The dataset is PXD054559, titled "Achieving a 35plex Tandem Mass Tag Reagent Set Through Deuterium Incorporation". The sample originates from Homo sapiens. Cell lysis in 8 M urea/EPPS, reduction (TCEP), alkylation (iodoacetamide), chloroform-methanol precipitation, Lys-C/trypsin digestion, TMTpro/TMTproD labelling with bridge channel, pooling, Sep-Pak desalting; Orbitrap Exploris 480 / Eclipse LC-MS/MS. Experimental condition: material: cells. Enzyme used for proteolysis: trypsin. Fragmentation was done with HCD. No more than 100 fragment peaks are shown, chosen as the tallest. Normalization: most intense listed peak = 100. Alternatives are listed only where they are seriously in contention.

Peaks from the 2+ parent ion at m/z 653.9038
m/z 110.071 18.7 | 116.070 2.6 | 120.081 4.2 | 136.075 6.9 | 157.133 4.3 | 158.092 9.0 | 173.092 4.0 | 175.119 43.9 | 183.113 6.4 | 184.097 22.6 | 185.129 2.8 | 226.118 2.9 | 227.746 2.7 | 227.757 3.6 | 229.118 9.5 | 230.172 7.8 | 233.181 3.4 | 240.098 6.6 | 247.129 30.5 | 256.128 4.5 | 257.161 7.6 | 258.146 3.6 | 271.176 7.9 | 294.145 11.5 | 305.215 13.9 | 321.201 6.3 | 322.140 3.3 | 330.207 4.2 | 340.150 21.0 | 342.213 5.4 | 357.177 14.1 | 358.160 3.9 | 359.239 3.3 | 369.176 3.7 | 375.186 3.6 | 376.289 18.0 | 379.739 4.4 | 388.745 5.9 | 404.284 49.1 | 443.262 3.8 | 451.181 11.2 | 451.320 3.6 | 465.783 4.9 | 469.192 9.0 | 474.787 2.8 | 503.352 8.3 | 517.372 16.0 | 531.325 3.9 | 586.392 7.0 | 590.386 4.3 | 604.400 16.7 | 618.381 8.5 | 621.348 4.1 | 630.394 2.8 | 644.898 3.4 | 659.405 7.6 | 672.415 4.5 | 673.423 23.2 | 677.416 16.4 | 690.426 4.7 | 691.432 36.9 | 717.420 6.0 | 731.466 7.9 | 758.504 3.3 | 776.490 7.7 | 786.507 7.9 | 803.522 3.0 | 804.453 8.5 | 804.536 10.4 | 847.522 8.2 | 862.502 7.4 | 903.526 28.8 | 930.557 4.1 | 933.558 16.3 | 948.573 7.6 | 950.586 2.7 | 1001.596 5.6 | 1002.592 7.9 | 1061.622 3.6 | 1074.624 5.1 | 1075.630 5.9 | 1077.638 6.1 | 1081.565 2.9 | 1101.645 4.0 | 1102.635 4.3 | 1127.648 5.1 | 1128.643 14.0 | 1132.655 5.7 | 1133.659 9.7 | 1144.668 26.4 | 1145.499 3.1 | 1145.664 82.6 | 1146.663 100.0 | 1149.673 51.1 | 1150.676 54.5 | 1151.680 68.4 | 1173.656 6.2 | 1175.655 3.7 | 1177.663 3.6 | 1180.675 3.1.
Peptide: [TMTpro]-VVSSVATALR (0.99)
Modified residues: a TMTpro tag on the N-terminus
Molecular formula: C51[13C]7H104N14[15N]2O17
Precursor mass error: -0.8 ppm
Bonds covered: 8 of 9
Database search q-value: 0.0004
Protein match: Plakophilin-4 (PKP4, Q99569)
Residues: 888-897
Precursor neutral mass: 1305.793 Da
Residues whose order the peaks leave open: A8-L9
Matched peaks: 175.119 y1, 359.239 y3, 531.325 y5, 630.394 y6, 717.420 y7, 804.453 y8, 903.526 y9, 404.284 b1, 503.352 b2, 590.386 b3, 677.416 b4, 776.490 b5, 847.522 b6, 948.573 b7, 158.092 y1-NH3, 271.176 y2-NH3, 342.213 y3-NH3, 443.262 y4-NH3, 257.161 y5-H2O^2+, 659.405 b4-H2O, 930.557 b7-H2O, 1001.596 b8-H2O, 376.289 a1, 644.898 p-H2O^2+, 258.146 int(SVA), 305.215 cleaved tag